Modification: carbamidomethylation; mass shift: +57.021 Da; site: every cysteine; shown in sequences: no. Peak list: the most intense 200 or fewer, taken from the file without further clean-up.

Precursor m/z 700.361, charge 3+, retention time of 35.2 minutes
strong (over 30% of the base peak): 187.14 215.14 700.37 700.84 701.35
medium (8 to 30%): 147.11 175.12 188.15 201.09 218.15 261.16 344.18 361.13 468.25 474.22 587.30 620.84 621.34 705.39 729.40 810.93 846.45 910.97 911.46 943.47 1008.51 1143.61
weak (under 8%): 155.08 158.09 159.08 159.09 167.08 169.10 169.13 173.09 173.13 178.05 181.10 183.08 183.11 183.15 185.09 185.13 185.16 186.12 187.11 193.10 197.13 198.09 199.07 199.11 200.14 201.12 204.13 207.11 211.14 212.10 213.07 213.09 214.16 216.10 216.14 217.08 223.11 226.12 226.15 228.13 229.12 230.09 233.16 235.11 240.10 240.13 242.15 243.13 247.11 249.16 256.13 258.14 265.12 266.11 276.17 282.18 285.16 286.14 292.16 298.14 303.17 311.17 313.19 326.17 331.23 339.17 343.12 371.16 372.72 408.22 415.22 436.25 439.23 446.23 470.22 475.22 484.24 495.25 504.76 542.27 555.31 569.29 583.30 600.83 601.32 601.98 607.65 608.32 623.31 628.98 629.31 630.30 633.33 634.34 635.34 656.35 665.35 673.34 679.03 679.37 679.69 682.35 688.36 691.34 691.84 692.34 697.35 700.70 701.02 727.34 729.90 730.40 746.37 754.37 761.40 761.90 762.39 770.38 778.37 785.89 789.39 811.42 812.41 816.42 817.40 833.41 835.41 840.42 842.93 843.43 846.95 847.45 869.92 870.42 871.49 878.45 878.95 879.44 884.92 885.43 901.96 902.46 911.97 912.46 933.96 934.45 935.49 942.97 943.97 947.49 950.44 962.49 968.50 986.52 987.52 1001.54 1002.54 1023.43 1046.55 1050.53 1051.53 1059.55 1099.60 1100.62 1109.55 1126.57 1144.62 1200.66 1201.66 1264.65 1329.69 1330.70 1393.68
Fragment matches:
187.14  a2
215.14  b2
147.11  y1
344.18  b3
910.97  y16-CH4SO²⁺
218.15  y2
810.93  y14-CH4SO²⁺
846.45  y15-CH4SO²⁺
468.25  y8²⁺
943.47  y16²⁺ iso1
729.40  y13-CH4SO²⁺
188.15  a2 iso1
679.37  parent-CH4SO³⁺ iso1
942.97  y16²⁺
842.93  y14²⁺
415.22  b4
761.40  y13²⁺
846.95  y15-CH4SO²⁺ iso1
201.12  y2-NH3
200.14  y2-H2O
878.95  y15²⁺ iso1
1329.69  y12-CH4SO
665.35  y12-CH4SO²⁺
331.23  y3
197.13  b2-H2O
679.03  parent-CH4SO³⁺
843.43  y14²⁺ iso1
935.49  y8
436.25  y8-CH4SO²⁺
761.90  y13²⁺ iso1
986.52  y9-CH4SO
688.36  b6-H2O
216.14  b2 iso1
729.90  y13-CH4SO²⁺ iso1
326.17  b3-H2O
1393.68  y12
878.45  y15²⁺
987.52  y9-CH4SO iso1
1050.53  y9
1051.53  y9 iso1
628.98  y16³⁺
884.92  b15²⁺
934.45  y16-H2O²⁺ iso1
697.35  y12²⁺
1264.65  y11
1330.70  y12-CH4SO iso1
835.41  b7
943.97  y16²⁺ iso2
933.96  y16-H2O²⁺
730.40  y13-CH4SO²⁺ iso2
817.40  b7-H2O
847.45  y15-CH4SO²⁺ iso2
Putative peptide: TLEAYKETIDTM(ox)RAELAK
Estimated confidence: firm
Runners-up: -
Theoretical neutral mass: 2098.0616 Da; Share of listed intensity explained: 36%; From protein: Ribulose-phosphate 3-epimerase (Rpe, B7FRG3); Residues: 243-260; Observed mass: 2098.061 Da; Residues whose order the peaks leave open: T1-L2, T8-I9, T11-E15

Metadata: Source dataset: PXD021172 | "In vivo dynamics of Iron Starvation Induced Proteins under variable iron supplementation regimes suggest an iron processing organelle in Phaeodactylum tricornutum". Sampled organism(s): Phaeodactylum tricornutum. Sample conditions: material: cells. The protease used was trypsin. Spectra from Q Exactive Plus.